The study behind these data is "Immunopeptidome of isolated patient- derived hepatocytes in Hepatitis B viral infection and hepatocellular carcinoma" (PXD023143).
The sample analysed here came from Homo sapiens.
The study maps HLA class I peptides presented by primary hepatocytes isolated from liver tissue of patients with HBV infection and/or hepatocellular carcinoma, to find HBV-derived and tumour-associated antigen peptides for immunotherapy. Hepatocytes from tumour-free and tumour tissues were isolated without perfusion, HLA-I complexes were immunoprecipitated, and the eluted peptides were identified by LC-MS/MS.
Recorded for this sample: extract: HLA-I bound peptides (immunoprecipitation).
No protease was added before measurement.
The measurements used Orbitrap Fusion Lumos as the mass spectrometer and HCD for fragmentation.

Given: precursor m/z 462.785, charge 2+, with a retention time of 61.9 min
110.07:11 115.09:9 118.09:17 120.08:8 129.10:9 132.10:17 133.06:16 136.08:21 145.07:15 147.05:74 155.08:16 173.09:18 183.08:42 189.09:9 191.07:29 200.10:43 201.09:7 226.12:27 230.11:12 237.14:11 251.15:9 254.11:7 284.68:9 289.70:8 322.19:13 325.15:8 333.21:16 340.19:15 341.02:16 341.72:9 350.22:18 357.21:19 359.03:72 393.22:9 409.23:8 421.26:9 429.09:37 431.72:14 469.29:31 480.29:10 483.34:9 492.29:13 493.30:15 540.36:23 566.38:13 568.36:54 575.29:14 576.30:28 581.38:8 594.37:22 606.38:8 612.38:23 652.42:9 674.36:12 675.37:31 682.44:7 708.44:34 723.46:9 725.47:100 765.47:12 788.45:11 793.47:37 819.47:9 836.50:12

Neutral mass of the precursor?
923.555 Da = 2 × (m/z − 1.00728).

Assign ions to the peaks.
* 132.10 = y1 +L
* 357.21 = y3 +PQ
* 612.38 = y5 +RV
* 725.47 = y6 +L
* 200.10 = b2 +AQ
* 469.29 = b4 +LR
* 568.36 = b5 +V
* 284.68 = b5^2+
* 333.21 = b6^2+ +P
* 793.47 = b7 +Q
* 340.19 = y3-17
* 708.44 = y6-17
* 836.50 = y7-17
* 183.08 = b2-17
* 540.36 = a5
* 765.47 = a7

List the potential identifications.
AQLRVPQL (firm, 99%)